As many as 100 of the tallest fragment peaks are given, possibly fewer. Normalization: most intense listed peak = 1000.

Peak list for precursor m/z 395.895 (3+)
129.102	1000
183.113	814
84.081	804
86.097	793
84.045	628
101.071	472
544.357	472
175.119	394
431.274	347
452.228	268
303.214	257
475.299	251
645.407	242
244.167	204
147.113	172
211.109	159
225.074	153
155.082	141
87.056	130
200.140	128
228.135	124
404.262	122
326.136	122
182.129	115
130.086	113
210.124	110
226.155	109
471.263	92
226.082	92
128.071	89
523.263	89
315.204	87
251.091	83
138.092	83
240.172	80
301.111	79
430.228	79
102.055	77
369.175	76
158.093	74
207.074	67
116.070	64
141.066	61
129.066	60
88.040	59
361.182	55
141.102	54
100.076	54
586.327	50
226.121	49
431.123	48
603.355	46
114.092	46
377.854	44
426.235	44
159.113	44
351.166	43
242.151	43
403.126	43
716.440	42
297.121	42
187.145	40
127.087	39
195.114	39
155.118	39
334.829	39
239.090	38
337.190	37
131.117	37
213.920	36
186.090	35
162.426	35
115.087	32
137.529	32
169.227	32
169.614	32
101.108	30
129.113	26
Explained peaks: Imm-K-NH3 at 84.081, Imm-L/I at 86.097, Imm-Q-NH3 at 84.045, a1 at 101.071, y4 at 544.357, y1 at 175.119, y3 at 431.274, b4-H2O at 452.228, y2 at 303.214, y5 at 645.407, b2-NH3 at 211.109, Imm-N at 87.056, a2 at 200.140, b2 at 228.135, b2-H2O at 210.124, y8-NH3++ at 471.263, b5-H2O at 523.263, y1-NH3 at 158.093, y6 at 716.440, Imm-K at 101.108, Imm-R at 129.113
Candidates, best first:
- QVQNATLQKR, probability 0.99
Backbone bonds with an ion: 7 of 9; Protein match: rRNA-processing protein EBP2 (EBP2, P36049); Precursor neutral mass: 1184.663 Da; Order taken from the database: Q1-V2, Q3-N4

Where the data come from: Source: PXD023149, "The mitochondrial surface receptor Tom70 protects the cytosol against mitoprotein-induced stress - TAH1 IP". The sample analysed here came from Saccharomyces cerevisiae. Experimental condition: material: cell lysate; extract: GFP-Trap immunoprecipitate. Peptides were produced with trypsin as the protease. Note that the instrument was Q Exactive HF. The peak lists were processed by MaxQuant, which moves fragments of known charge to their 1+ m/z.